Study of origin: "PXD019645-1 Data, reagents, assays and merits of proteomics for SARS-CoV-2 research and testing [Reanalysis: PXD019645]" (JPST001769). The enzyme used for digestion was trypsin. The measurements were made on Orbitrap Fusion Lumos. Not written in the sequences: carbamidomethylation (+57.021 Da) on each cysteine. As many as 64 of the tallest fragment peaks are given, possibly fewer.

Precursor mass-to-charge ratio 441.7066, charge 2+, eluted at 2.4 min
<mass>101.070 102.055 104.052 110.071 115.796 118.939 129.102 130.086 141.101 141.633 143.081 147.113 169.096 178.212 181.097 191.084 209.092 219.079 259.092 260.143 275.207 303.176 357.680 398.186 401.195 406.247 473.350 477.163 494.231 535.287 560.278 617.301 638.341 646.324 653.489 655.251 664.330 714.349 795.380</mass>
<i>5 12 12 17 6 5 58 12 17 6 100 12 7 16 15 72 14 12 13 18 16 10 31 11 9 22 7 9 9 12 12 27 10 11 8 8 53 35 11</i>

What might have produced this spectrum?
SMEEMKK
Conf.: 0.99

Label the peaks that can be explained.
102.055 Imm-E; 104.052 Imm-M; 129.102 y1-18; 130.086 y1-17; 147.113 y1; 191.084 a2; 219.079 b2; 275.207 y2; 398.186 y6^2+; 406.247 y3; 477.163 b4; 535.287 y4; 646.324 y5-18; 664.330 y5; 795.380 y6

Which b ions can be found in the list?
b2 and b4.

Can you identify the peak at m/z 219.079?
You are looking at b2 at m/z 219.079, which corresponds to the first 2 residues (SM), charge 1+.

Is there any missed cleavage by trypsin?
1, namely after K6.

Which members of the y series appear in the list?
y1, y2, y3, y4, y5 and y6.